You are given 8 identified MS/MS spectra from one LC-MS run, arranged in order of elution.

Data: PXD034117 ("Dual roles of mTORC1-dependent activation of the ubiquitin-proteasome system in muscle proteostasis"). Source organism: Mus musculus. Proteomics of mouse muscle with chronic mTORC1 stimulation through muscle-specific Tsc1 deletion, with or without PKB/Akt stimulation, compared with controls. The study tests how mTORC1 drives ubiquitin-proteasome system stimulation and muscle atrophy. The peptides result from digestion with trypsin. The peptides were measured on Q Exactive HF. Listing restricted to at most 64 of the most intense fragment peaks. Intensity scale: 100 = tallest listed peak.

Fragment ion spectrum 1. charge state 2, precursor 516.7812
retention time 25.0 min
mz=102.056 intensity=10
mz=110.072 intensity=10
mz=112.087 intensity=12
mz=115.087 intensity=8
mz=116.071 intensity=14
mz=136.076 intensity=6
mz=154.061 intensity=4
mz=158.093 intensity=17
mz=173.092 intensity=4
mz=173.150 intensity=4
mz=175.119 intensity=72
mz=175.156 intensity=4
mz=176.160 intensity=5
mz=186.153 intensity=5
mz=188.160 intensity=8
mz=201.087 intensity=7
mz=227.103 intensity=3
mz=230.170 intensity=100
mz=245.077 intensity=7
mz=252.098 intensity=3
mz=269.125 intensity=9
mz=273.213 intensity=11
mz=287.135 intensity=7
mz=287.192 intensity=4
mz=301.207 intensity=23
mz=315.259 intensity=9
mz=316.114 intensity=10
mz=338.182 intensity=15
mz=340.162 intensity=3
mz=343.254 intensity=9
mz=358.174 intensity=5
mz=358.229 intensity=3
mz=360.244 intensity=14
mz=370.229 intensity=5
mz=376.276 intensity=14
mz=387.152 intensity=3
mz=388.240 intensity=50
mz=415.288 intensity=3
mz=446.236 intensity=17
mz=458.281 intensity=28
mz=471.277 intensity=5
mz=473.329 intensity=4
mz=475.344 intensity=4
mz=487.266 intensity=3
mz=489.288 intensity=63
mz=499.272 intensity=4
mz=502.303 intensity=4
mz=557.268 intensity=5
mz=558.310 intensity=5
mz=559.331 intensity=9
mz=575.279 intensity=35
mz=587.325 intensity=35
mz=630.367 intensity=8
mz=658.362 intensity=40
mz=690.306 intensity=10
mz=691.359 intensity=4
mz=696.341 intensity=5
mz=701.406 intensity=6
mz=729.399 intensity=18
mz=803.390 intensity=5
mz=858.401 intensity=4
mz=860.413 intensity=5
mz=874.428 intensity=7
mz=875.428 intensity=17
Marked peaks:
m/z 175.119: y1 +R
m/z 446.236: y4 +AAE
m/z 575.279: y5 +E
m/z 690.306: y6 +D
m/z 343.254: b1 +(tmt)-I
m/z 458.281: b2 +D
m/z 587.325: b3 +E
m/z 658.362: b4 +A
m/z 729.399: b5 +A
m/z 158.093: y1-NH3
m/z 287.135: y2-NH3
m/z 358.174: y3-NH3
m/z 557.268: y5-H2O
m/z 315.259: a1
m/z 559.331: a3
m/z 630.367: a4
m/z 701.406: a5
m/z 316.114: int DEA
m/z 387.152: int DEAA
m/z 102.056: imm(E)
m/z 112.087: imm(R-NH3)
m/z 230.170: cleaved tag
Proposed sequence: (tmt)-IDEAAER
Match probability: 0.98
Molecular formula: C40[13C]4H74N11[15N]O16 | Intensity explained: 55%

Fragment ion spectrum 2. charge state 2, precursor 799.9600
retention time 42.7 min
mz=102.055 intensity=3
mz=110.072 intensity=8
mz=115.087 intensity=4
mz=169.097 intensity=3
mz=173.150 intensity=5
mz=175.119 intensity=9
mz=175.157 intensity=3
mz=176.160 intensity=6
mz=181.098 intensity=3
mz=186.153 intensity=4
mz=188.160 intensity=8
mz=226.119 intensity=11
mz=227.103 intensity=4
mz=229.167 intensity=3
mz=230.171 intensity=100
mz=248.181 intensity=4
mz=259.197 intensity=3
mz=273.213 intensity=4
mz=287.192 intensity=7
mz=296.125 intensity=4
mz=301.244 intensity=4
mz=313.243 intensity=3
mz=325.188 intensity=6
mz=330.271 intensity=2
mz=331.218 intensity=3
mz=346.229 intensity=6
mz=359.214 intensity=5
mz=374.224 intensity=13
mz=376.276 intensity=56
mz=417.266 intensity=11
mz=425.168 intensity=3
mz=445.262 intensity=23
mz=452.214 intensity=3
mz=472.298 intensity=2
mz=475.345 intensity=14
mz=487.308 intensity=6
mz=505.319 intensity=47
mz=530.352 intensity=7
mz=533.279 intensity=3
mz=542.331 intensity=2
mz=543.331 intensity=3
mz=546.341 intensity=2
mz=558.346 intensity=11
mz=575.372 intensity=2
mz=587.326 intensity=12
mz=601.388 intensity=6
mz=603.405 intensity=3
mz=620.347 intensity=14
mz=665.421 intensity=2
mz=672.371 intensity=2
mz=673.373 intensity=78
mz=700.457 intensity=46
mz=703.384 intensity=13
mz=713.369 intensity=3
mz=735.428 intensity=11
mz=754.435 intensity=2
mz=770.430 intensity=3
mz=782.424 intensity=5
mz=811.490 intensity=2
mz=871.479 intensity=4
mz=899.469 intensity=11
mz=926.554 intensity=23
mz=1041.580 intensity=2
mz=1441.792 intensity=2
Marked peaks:
m/z 376.276: y1 +K(tmt)
m/z 475.345: y2 +V
m/z 603.405: y3 +Q
m/z 700.457: y4 +P
m/z 926.554: y6 +PE
m/z 1041.580: y7 +D
m/z 287.192: b1 +(tmt)-G
m/z 374.224: b2 +S
m/z 445.262: b3 +A
m/z 558.346: b4 +L
m/z 673.373: b5 +D
m/z 770.430: b6 +P
m/z 899.469: b7 +E
m/z 811.490: y5-H2O
m/z 259.197: a1
m/z 346.229: a2
m/z 417.266: a3
m/z 530.352: a4
m/z 871.479: a7
m/z 226.119: int PQ
m/z 227.103: int PE
m/z 325.188: int PQV
m/z 452.214: int PEPQ
m/z 102.055: imm(E)
m/z 230.171: cleaved tag
Proposed sequence: (tmt)-GSALDPEPQVK(tmt)
Match probability: 0.90
Molecular formula: C65[13C]8H121N15[15N]2O22 | Intensity explained: 66%

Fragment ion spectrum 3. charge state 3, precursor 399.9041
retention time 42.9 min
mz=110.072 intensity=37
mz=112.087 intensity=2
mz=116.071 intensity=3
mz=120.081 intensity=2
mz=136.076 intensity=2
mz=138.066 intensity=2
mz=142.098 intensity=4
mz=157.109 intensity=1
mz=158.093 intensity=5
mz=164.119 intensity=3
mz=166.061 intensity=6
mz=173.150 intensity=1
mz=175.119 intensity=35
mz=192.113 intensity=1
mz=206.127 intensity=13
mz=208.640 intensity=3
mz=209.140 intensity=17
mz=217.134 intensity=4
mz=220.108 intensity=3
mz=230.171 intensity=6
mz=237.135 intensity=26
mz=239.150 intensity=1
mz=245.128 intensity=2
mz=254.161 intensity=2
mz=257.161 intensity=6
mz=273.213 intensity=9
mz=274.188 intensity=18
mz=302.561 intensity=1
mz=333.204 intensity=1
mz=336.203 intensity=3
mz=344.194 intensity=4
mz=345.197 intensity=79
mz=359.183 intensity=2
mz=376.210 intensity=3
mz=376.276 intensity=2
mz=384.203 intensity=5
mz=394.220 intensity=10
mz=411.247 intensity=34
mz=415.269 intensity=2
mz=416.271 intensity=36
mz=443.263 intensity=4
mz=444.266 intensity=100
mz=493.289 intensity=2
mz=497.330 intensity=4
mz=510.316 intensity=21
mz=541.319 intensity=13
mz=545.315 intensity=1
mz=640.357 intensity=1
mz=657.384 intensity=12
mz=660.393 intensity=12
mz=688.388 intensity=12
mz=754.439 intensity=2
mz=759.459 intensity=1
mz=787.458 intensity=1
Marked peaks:
m/z 175.119: y1 +R
m/z 274.188: y2 +V
m/z 411.247: y3 +H
m/z 206.127: y3(2+)
m/z 510.316: y4 +V
m/z 657.384: y5 +F
m/z 754.439: y6 +P
m/z 345.197: b1 +(tmt)-D
m/z 444.266: b2 +V
m/z 541.319: b3 +P
m/z 688.388: b4 +F
m/z 787.458: b5 +V
m/z 157.109: y1-H2O
m/z 158.093: y1-NH3
m/z 257.161: y2-NH3
m/z 493.289: y4-NH3
m/z 640.357: y5-NH3
m/z 416.271: a2
m/z 660.393: a4
m/z 759.459: a5
m/z 209.140: int VH-CO
m/z 217.134: int PF-CO
m/z 237.135: int VH
m/z 245.128: int PF
m/z 336.203: int VHV
m/z 384.203: int FVH
m/z 443.263: int VPFV
m/z 110.072: imm(H)
m/z 112.087: imm(R-NH3)
m/z 120.081: imm(F)
m/z 230.171: cleaved tag
Proposed sequence: (tmt)-DVPFVHVR
Match probability: 0.99
Molecular formula: C53[13C]4H89N14[15N]O13 | Intensity explained: 88%

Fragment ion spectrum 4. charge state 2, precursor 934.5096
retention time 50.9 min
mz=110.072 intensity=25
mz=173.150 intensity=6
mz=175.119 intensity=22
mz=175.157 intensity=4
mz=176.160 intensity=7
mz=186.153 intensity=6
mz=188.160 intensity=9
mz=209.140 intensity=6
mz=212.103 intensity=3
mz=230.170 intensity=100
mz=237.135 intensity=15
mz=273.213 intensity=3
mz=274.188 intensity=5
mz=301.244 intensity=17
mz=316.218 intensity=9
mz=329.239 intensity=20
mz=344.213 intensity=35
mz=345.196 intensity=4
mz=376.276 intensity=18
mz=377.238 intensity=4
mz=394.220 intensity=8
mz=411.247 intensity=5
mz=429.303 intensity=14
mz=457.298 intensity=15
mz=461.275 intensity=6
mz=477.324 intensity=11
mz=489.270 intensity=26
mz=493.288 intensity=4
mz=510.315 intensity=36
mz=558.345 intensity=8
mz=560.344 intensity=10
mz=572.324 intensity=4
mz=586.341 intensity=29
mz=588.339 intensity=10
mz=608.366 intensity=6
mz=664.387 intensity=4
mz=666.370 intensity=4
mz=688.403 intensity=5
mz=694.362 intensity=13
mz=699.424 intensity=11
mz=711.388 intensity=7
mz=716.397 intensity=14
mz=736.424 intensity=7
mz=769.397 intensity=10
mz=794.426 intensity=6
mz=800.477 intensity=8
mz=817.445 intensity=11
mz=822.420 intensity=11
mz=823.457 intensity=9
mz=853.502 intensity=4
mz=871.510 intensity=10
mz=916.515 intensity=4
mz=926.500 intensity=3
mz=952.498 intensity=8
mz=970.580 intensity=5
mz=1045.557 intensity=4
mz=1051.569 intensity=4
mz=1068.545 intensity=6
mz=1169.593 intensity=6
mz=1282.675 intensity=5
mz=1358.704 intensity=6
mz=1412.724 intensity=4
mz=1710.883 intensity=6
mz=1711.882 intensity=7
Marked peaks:
m/z 175.119: y1 +R
m/z 274.188: y2 +V
m/z 411.247: y3 +H
m/z 510.315: y4 +V
m/z 769.397: y7 +GSD
m/z 1068.545: y10 +AVE
m/z 1169.593: y11 +T
m/z 1282.675: y12 +L
m/z 344.213: b1 +(tmt)-N
m/z 457.298: b2 +L
m/z 586.341: b3 +E
m/z 699.424: b4 +L
m/z 800.477: b5 +T
m/z 871.510: b6 +A
m/z 970.580: b7 +V
m/z 1358.704: b11
m/z 394.220: y3-NH3
m/z 493.288: y4-NH3
m/z 694.362: y6-H2O
m/z 853.502: b6-H2O
m/z 316.218: a1
m/z 429.303: a2
m/z 558.345: a3
m/z 209.140: int VH-CO
m/z 237.135: int VH
m/z 110.072: imm(H)
m/z 230.170: cleaved tag
Proposed sequence: (tmt)-NLELTAVEGSDVHVR
Match probability: 0.99
Molecular formula: C77[13C]4H135N22[15N]O27 | Intensity explained: 59%
Likely interfering peptide: (tmt)-VC(cam)VQTVESGAMTK(tmt) (2+, m/z 934.51): y1 376.276, y2 477.324, b2 489.270, b3 588.339, y3 608.366, b4 716.397, y5 736.424, b5 817.445, y6 823.457, b6 916.515, y7 952.498, b7 1045.557, y8 1051.569

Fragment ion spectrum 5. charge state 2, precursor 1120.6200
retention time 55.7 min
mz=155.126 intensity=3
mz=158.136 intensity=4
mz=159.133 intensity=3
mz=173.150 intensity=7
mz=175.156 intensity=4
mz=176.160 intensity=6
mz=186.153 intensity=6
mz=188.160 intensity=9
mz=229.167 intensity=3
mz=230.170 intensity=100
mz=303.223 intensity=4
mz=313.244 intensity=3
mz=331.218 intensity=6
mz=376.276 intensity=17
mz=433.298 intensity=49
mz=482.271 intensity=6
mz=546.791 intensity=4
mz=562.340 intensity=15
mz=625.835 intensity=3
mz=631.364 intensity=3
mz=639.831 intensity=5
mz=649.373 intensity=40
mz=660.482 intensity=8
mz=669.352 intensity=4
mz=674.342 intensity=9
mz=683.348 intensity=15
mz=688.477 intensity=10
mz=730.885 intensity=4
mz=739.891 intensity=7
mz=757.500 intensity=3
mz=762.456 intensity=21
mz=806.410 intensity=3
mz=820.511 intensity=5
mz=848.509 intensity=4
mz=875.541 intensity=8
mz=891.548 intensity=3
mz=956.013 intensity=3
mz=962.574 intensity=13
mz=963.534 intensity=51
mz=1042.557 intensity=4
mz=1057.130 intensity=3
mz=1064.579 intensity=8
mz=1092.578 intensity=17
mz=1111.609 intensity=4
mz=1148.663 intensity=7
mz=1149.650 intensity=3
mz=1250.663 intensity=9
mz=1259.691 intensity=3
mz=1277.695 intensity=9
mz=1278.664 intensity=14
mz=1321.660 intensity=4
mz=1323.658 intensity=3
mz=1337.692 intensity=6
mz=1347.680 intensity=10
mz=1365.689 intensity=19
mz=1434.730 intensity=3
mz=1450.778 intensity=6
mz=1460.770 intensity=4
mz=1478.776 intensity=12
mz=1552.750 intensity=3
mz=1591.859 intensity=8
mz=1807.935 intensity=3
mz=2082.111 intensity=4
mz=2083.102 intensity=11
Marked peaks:
m/z 376.276: y1 +K(tmt)
m/z 433.298: y2 +G
m/z 562.340: y3 +E
m/z 649.373: y4 +S
m/z 762.456: y5 +I
m/z 875.541: y6 +I
m/z 962.574: y7 +S
m/z 1148.663: y8 +W
m/z 1277.695: y9 +E
m/z 1552.750: y11 +C(cam)D
m/z 331.218: b1 +(tmt)-T
m/z 688.477: b2 +K(tmt)
m/z 848.509: b3 +C(cam)
m/z 963.534: b4 +D
m/z 1092.578: b5 +E
m/z 1278.664: b6 +W
m/z 639.831: b6(2+)
m/z 1365.689: b7 +S
m/z 683.348: b7(2+)
m/z 1478.776: b8 +I
m/z 739.891: b8(2+)
m/z 1591.859: b9 +I
m/z 1807.935: b11 +SE
m/z 631.364: y4-H2O
m/z 1259.691: y9-H2O
m/z 1347.680: b7-H2O
m/z 674.342: b7-H2O(2+)
m/z 1460.770: b8-H2O
m/z 730.885: b8-H2O(2+)
m/z 303.223: a1
m/z 660.482: a2
m/z 820.511: a3
m/z 1064.579: a5
m/z 1250.663: a6
m/z 1337.692: a7
m/z 1450.778: a8
m/z 1111.609: p-H2O(2+)
m/z 230.170: cleaved tag
Proposed sequence: (tmt)-TK(tmt)C(cam)DEWSIISEGK(tmt)
Match probability: 0.99
Molecular formula: C90[13C]12H165N20[15N]3O30S | Intensity explained: 82%

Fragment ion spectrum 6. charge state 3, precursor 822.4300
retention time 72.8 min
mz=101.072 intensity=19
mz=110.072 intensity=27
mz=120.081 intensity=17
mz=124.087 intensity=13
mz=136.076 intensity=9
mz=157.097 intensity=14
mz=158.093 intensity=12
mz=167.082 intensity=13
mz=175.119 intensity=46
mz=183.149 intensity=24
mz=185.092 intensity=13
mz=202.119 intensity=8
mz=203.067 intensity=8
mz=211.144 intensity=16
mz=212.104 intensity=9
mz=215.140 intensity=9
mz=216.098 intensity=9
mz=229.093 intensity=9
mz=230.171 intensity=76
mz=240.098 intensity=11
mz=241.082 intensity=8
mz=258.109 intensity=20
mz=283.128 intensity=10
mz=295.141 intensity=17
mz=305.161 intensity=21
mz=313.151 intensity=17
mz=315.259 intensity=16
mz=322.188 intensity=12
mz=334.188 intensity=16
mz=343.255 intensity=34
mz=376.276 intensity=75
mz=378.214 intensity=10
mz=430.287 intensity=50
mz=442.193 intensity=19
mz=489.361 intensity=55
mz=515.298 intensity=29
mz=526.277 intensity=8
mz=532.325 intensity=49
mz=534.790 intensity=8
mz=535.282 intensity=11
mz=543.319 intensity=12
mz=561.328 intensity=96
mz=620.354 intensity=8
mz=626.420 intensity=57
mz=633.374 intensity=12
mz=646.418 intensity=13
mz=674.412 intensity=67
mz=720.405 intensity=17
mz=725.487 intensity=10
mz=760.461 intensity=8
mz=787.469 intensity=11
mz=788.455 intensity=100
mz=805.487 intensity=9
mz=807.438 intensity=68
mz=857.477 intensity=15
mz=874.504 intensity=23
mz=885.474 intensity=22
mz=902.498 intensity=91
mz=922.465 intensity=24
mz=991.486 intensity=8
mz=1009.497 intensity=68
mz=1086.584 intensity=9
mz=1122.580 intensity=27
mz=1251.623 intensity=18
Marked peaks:
m/z 175.119: y1 +R
m/z 322.188: y2 +F
m/z 532.325: y4 +PI
m/z 633.374: y5 +T
m/z 720.405: y6 +S
m/z 807.438: y7 +S
m/z 922.465: y8 +D
m/z 1009.497: y9 +S
m/z 1122.580: y10 +I
m/z 1251.623: y11 +E
m/z 343.255: b1 +(tmt)-I
m/z 430.287: b2 +S
m/z 561.328: b3 +M
m/z 674.412: b4 +I
m/z 788.455: b5 +N
m/z 902.498: b6 +N
m/z 1086.584: b8 +PS
m/z 158.093: y1-NH3
m/z 305.161: y2-NH3
m/z 515.298: y4-NH3
m/z 991.486: y9-H2O
m/z 543.319: b3-H2O
m/z 885.474: b6-NH3
m/z 315.259: a1
m/z 646.418: a4
m/z 760.461: a5
m/z 874.504: a6
m/z 157.097: int PS-CO
m/z 167.082: int PS-H2O
m/z 183.149: int PI-CO
m/z 185.092: int PS
m/z 203.067: int SD
m/z 211.144: int PI
m/z 212.104: int NP
m/z 216.098: int SQ
m/z 229.093: int NN
m/z 240.098: int QE-H2O
m/z 258.109: int QE
m/z 295.141: int PSQ-H2O
m/z 313.151: int PSQ
m/z 442.193: int PSQE
m/z 101.072: imm(Q)
m/z 120.081: imm(F)
m/z 230.171: cleaved tag
Proposed sequence: (tmt)-ISMINNPSQEISDSSTPIFR
Match probability: 0.99
Molecular formula: C103[13C]4H174N27[15N]O36S | Intensity explained: 77%

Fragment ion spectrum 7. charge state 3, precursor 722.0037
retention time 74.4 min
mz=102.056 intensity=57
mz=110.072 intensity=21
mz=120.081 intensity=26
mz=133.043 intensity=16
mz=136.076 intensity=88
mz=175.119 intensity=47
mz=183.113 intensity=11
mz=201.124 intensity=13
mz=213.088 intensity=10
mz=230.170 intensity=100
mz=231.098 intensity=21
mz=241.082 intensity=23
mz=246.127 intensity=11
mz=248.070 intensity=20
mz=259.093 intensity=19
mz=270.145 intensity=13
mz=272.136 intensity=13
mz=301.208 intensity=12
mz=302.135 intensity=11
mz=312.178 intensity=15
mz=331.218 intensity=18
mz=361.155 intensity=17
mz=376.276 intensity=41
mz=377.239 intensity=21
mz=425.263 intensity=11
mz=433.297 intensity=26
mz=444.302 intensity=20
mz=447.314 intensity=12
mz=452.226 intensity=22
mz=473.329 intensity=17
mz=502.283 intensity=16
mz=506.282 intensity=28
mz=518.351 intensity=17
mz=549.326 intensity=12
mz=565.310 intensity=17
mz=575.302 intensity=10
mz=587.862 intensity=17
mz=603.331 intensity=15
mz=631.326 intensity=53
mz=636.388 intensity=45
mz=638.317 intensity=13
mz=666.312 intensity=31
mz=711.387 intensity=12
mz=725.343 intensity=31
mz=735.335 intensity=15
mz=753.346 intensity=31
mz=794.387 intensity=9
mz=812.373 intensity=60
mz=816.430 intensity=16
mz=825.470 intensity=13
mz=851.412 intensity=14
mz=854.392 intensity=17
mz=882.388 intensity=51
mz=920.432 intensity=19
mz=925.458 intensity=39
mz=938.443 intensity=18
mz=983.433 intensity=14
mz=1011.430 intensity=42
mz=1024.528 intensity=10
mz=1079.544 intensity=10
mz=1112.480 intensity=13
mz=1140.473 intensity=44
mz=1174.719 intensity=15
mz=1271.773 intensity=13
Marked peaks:
m/z 175.119: y1 +R
m/z 452.226: y3 +YN
m/z 565.310: y4 +L
m/z 725.343: y5 +C(cam)
m/z 812.373: y6 +S
m/z 925.458: y7 +L
m/z 1024.528: y8 +V
m/z 377.239: b1 +(tmt)-F
m/z 506.282: b2 +E
m/z 666.312: b3 +C(cam)
m/z 753.346: b4 +S
m/z 882.388: b5 +E
m/z 1011.430: b6 +E
m/z 1140.473: b7 +E
m/z 272.136: y2-NH3
m/z 735.335: b4-H2O
m/z 638.317: a3
m/z 854.392: a5
m/z 983.433: a6
m/z 1112.480: a7
m/z 183.113: int LS-H2O
m/z 201.124: int LS
m/z 231.098: int EE-CO
m/z 241.082: int EE-H2O
m/z 248.070: int C(cam)S
m/z 259.093: int EE
m/z 361.155: int LSC(cam)
m/z 102.056: imm(E)
m/z 120.081: imm(F)
m/z 133.043: imm(C(cam))
m/z 136.076: imm(Y)
m/z 230.170: cleaved tag
Proposed sequence: (tmt)-FEC(cam)SEEEVLSC(cam)LYNR
Match probability: 0.99
Molecular formula: C89[13C]4H143N22[15N]O32S2 | Intensity explained: 63%

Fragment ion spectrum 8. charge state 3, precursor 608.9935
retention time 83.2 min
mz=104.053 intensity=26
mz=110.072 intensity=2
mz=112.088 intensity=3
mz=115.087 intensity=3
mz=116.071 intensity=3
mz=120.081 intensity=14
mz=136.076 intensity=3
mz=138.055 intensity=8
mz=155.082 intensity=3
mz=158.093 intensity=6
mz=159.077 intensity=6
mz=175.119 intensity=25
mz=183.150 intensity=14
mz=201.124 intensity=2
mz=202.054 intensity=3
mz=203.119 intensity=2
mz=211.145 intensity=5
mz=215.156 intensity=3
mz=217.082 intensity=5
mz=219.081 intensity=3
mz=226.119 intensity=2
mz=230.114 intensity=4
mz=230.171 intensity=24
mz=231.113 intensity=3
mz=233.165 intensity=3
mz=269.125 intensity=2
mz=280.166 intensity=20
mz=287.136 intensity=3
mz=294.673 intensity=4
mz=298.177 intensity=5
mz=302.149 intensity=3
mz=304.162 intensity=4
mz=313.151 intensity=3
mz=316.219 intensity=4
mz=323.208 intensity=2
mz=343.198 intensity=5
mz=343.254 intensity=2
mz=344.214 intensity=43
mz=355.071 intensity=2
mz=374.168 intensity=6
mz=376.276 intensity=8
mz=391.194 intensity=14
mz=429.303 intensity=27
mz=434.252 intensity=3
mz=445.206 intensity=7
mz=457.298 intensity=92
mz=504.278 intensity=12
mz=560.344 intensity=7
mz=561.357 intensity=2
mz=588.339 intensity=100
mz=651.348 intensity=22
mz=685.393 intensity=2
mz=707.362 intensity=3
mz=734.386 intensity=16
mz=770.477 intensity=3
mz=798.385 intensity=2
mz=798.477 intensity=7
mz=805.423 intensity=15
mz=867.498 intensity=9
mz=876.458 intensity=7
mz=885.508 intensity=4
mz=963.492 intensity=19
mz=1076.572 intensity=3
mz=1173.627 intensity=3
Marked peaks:
m/z 175.119: y1 +R
m/z 304.162: y2 +E
m/z 391.194: y3 +S
m/z 504.278: y4 +L
m/z 651.348: y5 +F
m/z 798.385: y6 +M(ox)
m/z 344.214: b1 +(tmt)-N
m/z 457.298: b2 +I
m/z 588.339: b3 +M
m/z 685.393: b4 +P
m/z 798.477: b5 +L
m/z 885.508: b6 +S
m/z 158.093: y1-NH3
m/z 287.136: y2-NH3
m/z 374.168: y3-NH3
m/z 734.386: y6-CH4SO
m/z 805.423: y7-CH4SO
m/z 876.458: y8-CH4SO
m/z 963.492: y9-CH4SO
m/z 1076.572: y10-CH4SO
m/z 1173.627: y11-CH4SO
m/z 867.498: b6-H2O
m/z 316.219: a1
m/z 429.303: a2
m/z 560.344: a3
m/z 770.477: a5
m/z 159.077: int SA
m/z 183.150: int PL-CO
m/z 201.124: int LS
m/z 211.145: int PL
m/z 217.082: int SE
m/z 219.081: int AM(ox)
m/z 230.114: int SAA
m/z 280.166: int PLS-H2O
m/z 298.177: int PLS
m/z 343.198: int LSAA
m/z 104.053: imm(M)
m/z 112.088: imm(R-NH3)
m/z 120.081: imm(F)
m/z 230.171: cleaved tag
Proposed sequence: (tmt)-NIMPLSAAM(ox)FLSER
Match probability: 0.99
Molecular formula: C77[13C]4H134N19[15N]O23S2 | Intensity explained: 88%